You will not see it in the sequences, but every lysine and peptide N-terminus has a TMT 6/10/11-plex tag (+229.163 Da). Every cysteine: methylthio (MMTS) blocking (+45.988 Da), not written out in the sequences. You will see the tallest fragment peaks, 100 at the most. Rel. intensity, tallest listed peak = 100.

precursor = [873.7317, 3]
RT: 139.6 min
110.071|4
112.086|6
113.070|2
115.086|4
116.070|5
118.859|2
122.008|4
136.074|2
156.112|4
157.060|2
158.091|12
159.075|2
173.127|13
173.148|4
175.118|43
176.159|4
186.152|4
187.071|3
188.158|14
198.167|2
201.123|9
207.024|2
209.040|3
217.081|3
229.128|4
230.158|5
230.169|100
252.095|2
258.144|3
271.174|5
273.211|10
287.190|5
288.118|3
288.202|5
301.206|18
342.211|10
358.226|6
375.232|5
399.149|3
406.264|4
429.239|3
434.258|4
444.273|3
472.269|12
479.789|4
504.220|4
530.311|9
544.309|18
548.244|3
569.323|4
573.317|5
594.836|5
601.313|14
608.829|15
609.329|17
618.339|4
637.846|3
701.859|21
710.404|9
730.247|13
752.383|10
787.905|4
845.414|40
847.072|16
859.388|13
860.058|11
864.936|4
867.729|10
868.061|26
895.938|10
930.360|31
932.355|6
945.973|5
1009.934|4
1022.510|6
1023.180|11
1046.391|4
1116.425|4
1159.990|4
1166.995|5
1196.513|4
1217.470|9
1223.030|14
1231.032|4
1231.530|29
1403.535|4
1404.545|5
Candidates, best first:
* AGNEKEEGETADTVGCCSLR (0.99)
Mods: only the fixed ones
Theoretical neutral mass: 2618.1850 Da
Error: -4.5 ppm
Share of listed intensity explained: 67%
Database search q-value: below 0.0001
Observed mass: 2618.173 Da
Marked peaks:
112.09 → imm(R-NH3)
158.09 → y1-NH3
159.08 → int. EG-CO
173.13 → int. TV-CO
175.12 → y1
187.07 → int. EG
201.12 → int. TV
207.02 → int. GC
217.08 → int. DT
230.17 → cleaved tag
258.14 → int. TVG
271.17 → y2-NH3
273.21 → a1
288.12 → int. GET
288.20 → y2
301.21 → b1
358.23 → b2
375.23 → y3
444.27 → a3
472.27 → b3
479.79 → b5++
544.31 → b6++
573.32 → a4
601.31 → b4
608.83 → b7++
609.33 → b7++ isotope
701.86 → b9++
730.25 → y6
752.38 → b10++
787.91 → b11++
845.41 → b12++
867.73 → precursor-H2O+++
868.06 → precursor-NH3+++
895.94 → b13++
930.36 → y8
1009.93 → y16++
1116.43 → y10
1159.99 → y19++
1217.47 → y11
1223.03 → b19++
1403.54 → y13
1404.55 → y13 isotope

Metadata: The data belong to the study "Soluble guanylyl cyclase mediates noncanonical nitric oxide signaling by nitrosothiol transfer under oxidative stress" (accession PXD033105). Species listed for the study: Mus musculus and Rattus norvegicus. Proteolysis was carried out with trypsin. Acquisition instrument: Q Exactive HF.